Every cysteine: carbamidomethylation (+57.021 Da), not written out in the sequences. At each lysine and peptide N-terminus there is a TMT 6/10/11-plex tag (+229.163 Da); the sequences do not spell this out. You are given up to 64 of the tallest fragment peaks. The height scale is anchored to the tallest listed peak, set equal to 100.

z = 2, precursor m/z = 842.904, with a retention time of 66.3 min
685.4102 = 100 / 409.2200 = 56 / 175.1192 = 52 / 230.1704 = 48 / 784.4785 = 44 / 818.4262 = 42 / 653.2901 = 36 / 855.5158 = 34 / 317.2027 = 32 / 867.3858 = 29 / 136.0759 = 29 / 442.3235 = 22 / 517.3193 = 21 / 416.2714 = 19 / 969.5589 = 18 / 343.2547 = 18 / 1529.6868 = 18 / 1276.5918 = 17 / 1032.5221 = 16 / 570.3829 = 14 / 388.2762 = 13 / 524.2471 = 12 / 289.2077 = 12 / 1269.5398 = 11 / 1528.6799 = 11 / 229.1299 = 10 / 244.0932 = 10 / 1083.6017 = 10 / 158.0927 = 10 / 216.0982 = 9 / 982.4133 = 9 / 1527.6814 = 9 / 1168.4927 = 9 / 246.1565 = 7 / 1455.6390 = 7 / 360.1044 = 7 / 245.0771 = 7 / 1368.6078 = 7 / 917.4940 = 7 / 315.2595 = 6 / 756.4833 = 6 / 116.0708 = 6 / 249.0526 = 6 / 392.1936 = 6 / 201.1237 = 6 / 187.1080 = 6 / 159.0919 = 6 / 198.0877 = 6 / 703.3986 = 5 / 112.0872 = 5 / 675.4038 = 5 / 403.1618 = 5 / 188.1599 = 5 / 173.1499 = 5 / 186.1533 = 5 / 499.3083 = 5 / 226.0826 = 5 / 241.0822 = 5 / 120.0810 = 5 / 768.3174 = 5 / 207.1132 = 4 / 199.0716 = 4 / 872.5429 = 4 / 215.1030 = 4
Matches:
- SVTWDVDEDYAR (secure, 99%)
PTMs: only the fixed ones | Chemical formula: C71[13C]4H110N17[15N]O26 | Calculated mass: 1683.7943 Da | From protein: Nucleoplasmin-like protein (Nlp, Q27415) | Location: 17-28 | Organism: Drosophila melanogaster | Neutral mass: 1683.793 Da | Order not shown by the fragments: none
Ions assigned: 175.1192 (y1), 246.1565 (y2), 409.2200 (y3), 524.2471 (y4), 653.2901 (y5), 768.3174 (y6), 867.3858 (y7), 982.4133 (y8), 1168.4927 (y9), 1269.5398 (y10), 1368.6078 (y11), 317.2027 (b1), 416.2714 (b2), 517.3193 (b3), 703.3986 (b4), 818.4262 (b5), 917.4940 (b6), 1032.5221 (b7), 1276.5918 (b9), 158.0927 (y1-NH3), 229.1299 (y2-NH3), 392.1936 (y3-NH3), 499.3083 (b3-H2O), 289.2077 (a1), 388.2762 (a2), 675.4038 (a4), 187.1080 (int. DV-CO), 201.1237 (int. VT), 215.1030 (int. DV), 245.0771 (int. DE), 360.1044 (int. DED), 403.1618 (int. TWD), 112.0872 (immonium R-NH3), 136.0759 (immonium Y), 159.0919 (immonium W), 230.1704 (tag ion)

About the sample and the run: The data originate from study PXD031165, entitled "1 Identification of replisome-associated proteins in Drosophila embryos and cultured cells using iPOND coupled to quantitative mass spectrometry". Organism(s): Drosophila melanogaster. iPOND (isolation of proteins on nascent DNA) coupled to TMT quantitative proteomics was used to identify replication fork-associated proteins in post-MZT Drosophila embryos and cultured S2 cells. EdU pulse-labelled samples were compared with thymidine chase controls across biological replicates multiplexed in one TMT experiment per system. Experimental condition: extract: iPOND streptavidin pull-down of EdU-labelled nascent chromatin; multiplexed conditions: EdU pulse and thymidine chase replicates. Digested with trypsin. The data were collected using HCD fragmentation.